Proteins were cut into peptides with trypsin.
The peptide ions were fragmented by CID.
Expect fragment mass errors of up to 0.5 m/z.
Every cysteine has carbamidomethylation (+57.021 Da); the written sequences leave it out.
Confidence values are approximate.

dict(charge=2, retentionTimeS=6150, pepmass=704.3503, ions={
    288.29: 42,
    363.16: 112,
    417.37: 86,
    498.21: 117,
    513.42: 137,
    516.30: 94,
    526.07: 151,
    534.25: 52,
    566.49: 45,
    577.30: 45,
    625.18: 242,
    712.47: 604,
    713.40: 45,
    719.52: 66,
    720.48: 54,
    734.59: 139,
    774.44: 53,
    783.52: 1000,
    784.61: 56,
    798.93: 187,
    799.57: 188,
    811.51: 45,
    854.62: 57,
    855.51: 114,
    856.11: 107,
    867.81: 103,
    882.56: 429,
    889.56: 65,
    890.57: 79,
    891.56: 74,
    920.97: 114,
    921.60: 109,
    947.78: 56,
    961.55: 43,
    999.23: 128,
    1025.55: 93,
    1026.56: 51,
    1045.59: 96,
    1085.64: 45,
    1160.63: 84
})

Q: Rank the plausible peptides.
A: CSDYVAPVVELR
Conf.: 0.99
Alternative assignments: none found

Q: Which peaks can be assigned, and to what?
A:
- 288.29: y(2)
- 363.16: b(3)
- 417.37: y(3)
- 498.21: a(4)
- 516.30: y(4)
- 526.07: b(4)
- 625.18: b(5)
- 712.47: y(6)
- 713.40: y(6)+i
- 783.52: y(7)
- 784.61: y(7)+i
- 882.56: y(8)
- 1045.59: y(9)
- 1160.63: y(10)

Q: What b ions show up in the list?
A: b3, b4 and b5.

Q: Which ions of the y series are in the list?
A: y2, y3, y4, y6, y7, y8, y9 and y10.

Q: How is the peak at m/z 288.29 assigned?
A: Ion: y(2). m/z: 288.29. Corresponds to the last 2 residues (LR), charge 1+.

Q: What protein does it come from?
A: L-sorbosone dehydrogenase (B9G79_13655, A0A1Z3NAT6, Bdellovibrio bacteriovorus), residues 245 to 256.